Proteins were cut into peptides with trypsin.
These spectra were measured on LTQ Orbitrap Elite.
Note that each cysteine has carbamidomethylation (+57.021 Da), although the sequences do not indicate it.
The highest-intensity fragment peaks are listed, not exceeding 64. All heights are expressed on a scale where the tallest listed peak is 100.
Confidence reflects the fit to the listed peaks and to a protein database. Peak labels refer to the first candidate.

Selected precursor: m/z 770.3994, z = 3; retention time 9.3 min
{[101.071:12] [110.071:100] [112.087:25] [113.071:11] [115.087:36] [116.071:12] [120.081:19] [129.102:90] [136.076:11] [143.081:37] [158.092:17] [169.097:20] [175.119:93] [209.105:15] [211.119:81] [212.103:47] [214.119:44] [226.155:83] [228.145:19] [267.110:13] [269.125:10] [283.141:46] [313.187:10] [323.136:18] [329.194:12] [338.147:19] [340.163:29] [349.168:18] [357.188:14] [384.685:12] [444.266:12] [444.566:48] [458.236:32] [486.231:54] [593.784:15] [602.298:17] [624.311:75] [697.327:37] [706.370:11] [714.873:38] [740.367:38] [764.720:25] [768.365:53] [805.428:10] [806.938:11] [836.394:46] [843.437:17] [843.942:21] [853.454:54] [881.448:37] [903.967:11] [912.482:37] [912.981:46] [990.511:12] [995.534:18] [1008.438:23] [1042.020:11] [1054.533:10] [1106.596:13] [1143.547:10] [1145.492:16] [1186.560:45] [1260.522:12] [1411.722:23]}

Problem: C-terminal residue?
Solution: R (arginine).

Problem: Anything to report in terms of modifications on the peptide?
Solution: No reportable modification.

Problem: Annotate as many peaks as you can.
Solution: y1 at 175.119, y5 at 624.311, y7 at 836.394, y10 2+ at 602.298, y12 2+ at 714.873, y14 2+ at 806.938, y16 2+ at 912.482, b2 at 228.145, b3 at 357.188, b4 at 486.231, b6 at 697.327, b6 2+ at 349.168, b7 at 768.365, b7 2+ at 384.685, b8 at 881.448, b10 at 1106.596, b15 2+ at 843.437, y1-NH3 at 158.092, y10-NH3 at 1186.560, y10-NH3 2+ at 593.784, y16-NH3 2+ at 903.967, b2-NH3 at 211.119, b3-NH3 at 340.163, b5-H2O 2+ at 283.141, a3 at 329.194, a4 at 458.236, a7 at 740.367, a8 at 853.454, p-NH3 3+ at 764.720, int. PN at 212.103, int. PK at 226.155, immonium Q at 101.071, immonium R-NH3 at 112.087, immonium F at 120.081, b15 2+ iso1 at 843.942, y16 2+ iso1 at 912.981

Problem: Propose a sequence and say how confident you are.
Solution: {"AREEPNALPKPNRPDSSFQR": 0.99}
Further peaks fit a co-eluting peptide: AAAVAHEATMVNHGQCCVAGTR [z=3] - b2 at 143.081, b3 at 214.119, b4 at 313.187, y9 at 1008.438, y10 at 1145.492